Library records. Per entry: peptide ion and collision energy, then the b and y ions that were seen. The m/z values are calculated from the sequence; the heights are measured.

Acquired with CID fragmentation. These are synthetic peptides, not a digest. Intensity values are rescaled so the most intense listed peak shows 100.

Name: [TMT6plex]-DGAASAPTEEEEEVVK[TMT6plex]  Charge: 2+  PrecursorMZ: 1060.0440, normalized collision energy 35
345.197 54 b1+
376.276 24 y1+
402.219 4 b2+
473.256 21 b3+
475.344 19 y2+
544.293 15 b4+
574.413 14 y3+
631.325 22 b5+
702.362 40 b6+
703.455 22 y4+
799.415 2 b7+
832.498 15 y5+
900.462 4 b8+
961.540 16 y6+
1029.505 16 b9+
1090.583 14 y7+
1158.548 11 b10+
1219.625 6 y8+
1287.590 12 b11+
1320.673 4 y9+
1416.633 15 b12+
1417.726 81 y10+
1488.763 18 y11+
1545.675 16 b13+
1575.795 16 y12+
1644.744 15 b14+
1646.832 9 y13+
1717.869 3 y14+
1743.812 19 b15+
1774.891 100 y15+

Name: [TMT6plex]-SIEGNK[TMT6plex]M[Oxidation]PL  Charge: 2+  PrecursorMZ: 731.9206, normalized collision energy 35
544.329 38 b6++
559.329 25 b3+
617.847 75 b7++
666.373 100 b8++

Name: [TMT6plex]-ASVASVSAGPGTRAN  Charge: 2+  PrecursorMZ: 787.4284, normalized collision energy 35
301.207 15 b1+
360.199 5 y3+
388.239 48 b2+
461.247 5 y4+
487.308 40 b3+
508.760 12 y11++
518.268 10 y5+
558.345 40 b4+
593.812 8 y13++
615.321 32 y6+
637.328 30 y14++
645.377 70 b5+
672.342 35 y7+
685.883 100 b13++
721.402 65 b14++
743.379 85 y8+
744.445 80 b6+
830.411 35 y9+
831.477 60 b7+
902.514 30 b8+
929.480 22 y10+
959.536 40 b9+
1016.512 38 y11+
1087.549 58 y12+
1113.610 10 b11+
1186.617 12 y13+
1214.658 8 b12+
1273.650 32 y14+